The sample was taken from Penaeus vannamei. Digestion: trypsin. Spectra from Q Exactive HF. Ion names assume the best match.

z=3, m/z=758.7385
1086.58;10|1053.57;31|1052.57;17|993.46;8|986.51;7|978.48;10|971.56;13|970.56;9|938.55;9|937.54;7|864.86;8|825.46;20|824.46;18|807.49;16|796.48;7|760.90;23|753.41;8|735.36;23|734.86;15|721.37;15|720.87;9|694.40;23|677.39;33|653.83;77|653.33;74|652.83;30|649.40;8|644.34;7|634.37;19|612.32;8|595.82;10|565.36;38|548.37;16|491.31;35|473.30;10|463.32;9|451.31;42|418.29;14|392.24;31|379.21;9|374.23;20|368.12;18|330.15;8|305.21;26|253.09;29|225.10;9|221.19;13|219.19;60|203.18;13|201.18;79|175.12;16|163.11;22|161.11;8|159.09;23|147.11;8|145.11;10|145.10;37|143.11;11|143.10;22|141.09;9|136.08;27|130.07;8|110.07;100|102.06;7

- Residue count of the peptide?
  13 residues long.

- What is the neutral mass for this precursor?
  Subtract 1.00728 from the m/z and multiply the result by 3: 2273.194 Da.

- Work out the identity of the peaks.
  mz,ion
451.31,y1+
565.36,y2+
694.40,y3+
807.49,y4+
392.24,b1+
491.31,b2+
677.39,b3+
824.46,b4+
937.54,b5+
1052.57,b6+
652.83,b8++
473.30,b2-H2O+
463.32,a2+
649.40,a3+
368.12,int(DHD)
102.06,E immonium
110.07,H immonium
136.08,Y immonium
159.09,W immonium

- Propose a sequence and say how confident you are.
  [iTRAQ8plex]-SVWFLDHDYLENK[iTRAQ8plex]
ID confidence: 99%

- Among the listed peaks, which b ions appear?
  b1, b2, b3, b4, b5, b6 and b8.